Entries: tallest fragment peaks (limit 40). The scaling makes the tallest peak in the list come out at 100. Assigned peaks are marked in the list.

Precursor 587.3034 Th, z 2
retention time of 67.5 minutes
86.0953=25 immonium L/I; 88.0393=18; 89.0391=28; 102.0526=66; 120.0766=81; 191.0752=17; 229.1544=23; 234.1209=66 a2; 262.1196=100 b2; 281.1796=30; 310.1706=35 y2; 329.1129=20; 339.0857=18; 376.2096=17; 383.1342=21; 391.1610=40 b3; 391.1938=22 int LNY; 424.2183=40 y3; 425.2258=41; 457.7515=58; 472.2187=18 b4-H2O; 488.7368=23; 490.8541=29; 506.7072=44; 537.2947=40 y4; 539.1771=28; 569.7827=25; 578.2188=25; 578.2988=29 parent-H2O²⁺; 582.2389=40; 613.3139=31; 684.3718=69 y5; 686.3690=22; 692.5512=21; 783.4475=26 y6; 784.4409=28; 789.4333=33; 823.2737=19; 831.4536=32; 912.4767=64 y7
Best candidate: NFEVFLNYK
Confidence: 0.99
Lower-ranked matches: none found
Molecular formula: C57H80N12O15
Error: +4.8 ppm
Explained intensity: 41%
Backbone bonds with an ion: 6 of 8
From protein: phosphoenolpyruvate carboxykinase (ATP) (L484_025529, W9RZL3)
Residues: 641-649
Measured neutral mass: 1172.592 Da
Order not fixed by the main ion series: N1-F2, Y8-K9

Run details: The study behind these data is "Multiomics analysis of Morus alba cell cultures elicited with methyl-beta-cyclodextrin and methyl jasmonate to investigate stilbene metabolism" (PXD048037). Sample: Morus alba. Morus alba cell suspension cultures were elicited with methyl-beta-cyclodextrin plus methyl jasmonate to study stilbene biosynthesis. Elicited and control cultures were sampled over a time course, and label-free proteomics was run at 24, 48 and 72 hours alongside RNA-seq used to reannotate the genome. The peptides come from proteins digested with trypsin. Fragment spectra were generated by CID and measured on 6550 iFunnel Q-TOF LC/MS.